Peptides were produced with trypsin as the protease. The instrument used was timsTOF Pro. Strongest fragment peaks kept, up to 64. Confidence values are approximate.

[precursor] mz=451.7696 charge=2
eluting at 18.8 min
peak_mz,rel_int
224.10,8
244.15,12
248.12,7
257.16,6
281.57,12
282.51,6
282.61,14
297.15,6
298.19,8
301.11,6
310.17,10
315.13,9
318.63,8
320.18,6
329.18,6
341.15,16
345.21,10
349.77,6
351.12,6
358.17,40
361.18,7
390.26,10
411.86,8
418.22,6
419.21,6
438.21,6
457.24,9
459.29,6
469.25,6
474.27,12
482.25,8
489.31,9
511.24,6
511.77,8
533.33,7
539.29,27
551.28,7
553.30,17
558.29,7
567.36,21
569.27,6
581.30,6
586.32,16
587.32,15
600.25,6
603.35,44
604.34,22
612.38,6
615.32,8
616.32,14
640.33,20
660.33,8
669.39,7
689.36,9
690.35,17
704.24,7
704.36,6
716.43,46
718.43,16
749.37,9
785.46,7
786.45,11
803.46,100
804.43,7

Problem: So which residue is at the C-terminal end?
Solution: That is lysine (K).

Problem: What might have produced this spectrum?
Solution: VSINTAAVK
P(correct): 99%

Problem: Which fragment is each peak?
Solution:
internal INT	329.18
internal NTAA	358.17
b6+	586.32
y6+	603.35
b7-NH3+	640.33
y7+	716.43
y8-H2O+	785.46
y8+	803.46

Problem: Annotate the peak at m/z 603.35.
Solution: For m/z 603.35, the assignment is y6+: the last 6 residues (NTAAVK), charge 1+.